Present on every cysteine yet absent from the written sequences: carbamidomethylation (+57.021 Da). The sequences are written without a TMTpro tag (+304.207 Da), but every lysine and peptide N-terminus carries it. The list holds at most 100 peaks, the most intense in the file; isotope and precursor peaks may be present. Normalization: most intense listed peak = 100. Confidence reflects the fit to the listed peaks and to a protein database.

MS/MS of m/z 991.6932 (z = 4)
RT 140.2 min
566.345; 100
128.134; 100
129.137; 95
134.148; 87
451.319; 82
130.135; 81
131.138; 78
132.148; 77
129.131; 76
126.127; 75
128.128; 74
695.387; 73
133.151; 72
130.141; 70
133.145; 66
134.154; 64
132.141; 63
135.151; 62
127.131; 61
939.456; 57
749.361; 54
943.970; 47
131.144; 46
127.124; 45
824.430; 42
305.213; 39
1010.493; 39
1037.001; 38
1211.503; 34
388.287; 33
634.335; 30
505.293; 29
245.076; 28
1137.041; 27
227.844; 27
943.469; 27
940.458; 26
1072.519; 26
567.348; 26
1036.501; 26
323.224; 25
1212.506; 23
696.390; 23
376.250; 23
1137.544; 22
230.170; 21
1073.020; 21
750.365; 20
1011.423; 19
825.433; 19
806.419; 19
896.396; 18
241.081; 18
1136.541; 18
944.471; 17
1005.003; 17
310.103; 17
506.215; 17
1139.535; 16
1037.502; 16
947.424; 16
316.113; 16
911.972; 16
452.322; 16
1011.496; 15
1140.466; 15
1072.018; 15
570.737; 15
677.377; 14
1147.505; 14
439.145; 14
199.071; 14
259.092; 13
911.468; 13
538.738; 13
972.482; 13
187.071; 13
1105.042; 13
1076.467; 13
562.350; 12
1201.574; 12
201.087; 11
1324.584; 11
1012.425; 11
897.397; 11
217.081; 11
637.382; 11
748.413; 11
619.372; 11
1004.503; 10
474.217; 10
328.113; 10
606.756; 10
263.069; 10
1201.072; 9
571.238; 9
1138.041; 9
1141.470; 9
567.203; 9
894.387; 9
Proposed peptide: AEEDM(+15.99)DEAIEKGEAEQS(+79.97)EEEADEEDK
Posterior probability: 99%
PTMs: oxidation on M5 and phosphorylation on S17; Theoretical neutral mass: 3962.7445 Da; Precursor error: -0.2 ppm; Bond coverage: 20 of 25; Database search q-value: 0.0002; Taxon: Homo sapiens; Residues whose order the peaks leave open: E10-K11, G12-E13, Q16-E19
Marked peaks: 126.127 reporter, 127.124 reporter, 127.131 reporter, 128.128 reporter, 128.134 reporter, 129.131 reporter, 129.137 reporter, 130.135 reporter, 130.141 reporter, 131.138 reporter, 131.144 reporter, 132.141 reporter, 132.148 reporter, 133.145 reporter, 133.151 reporter, 134.148 reporter, 134.154 reporter, 135.151 reporter, 187.071 int(GE), 201.087 int(EA), 217.081 int(ED-CO), 241.081 int(EE-H2O), 245.076 int(ED), 259.092 int(EE), 263.069 int(DM(+15.99)), 305.213 tag ion, 316.113 int(DEA), 376.250 b1, 451.319 y1, 452.322 y1 isotope, 505.293 b2, 562.350 int(EK), 566.345 y2, 567.348 y2 isotope, 619.372 int(EKG), 634.335 b3, 677.377 y3-H2O, 695.387 y3, 696.390 y3 isotope, 748.413 int(EKGE), 749.361 b4, 750.365 b4 isotope, 806.419 y4-H2O, 824.430 y4, 825.433 y4 isotope, 896.396 b5, 897.397 b5 isotope, 939.456 y5, 940.458 y5 isotope, 943.469 b11++, 943.970 b11++ isotope, 944.471 b11++ 2nd isotope, 947.424 b6-CH4SO, 1010.493 y6, 1011.423 b6, 1011.496 y6 isotope, 1012.425 b6 isotope, 1036.501 b13++, 1037.001 b13++ isotope, 1037.502 b13++ 2nd isotope, 1072.018 b14++, 1072.519 b14++ isotope, 1073.020 b14++ 2nd isotope, 1076.467 b7-CH4SO, 1136.541 b15++, 1137.041 b15++ isotope, 1137.544 b15++ 2nd isotope, 1138.041 b15++ 3rd isotope, 1139.535 y7, 1140.466 b7, 1141.470 b7 isotope, 1147.505 b8-CH4SO, 1211.503 b8, 1212.506 b8 isotope, 1324.584 b9

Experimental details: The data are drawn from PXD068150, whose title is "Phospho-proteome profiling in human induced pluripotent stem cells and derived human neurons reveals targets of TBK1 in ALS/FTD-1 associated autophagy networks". The sample was prepared from Homo sapiens. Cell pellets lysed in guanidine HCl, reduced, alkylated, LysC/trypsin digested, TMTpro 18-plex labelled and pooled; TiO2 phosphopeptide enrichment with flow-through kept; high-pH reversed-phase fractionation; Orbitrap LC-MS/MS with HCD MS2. Sample details: method: TMTpro 18-plex, Orbitrap HCD MS2. Enzyme: trypsin. Peptides were fragmented with HCD.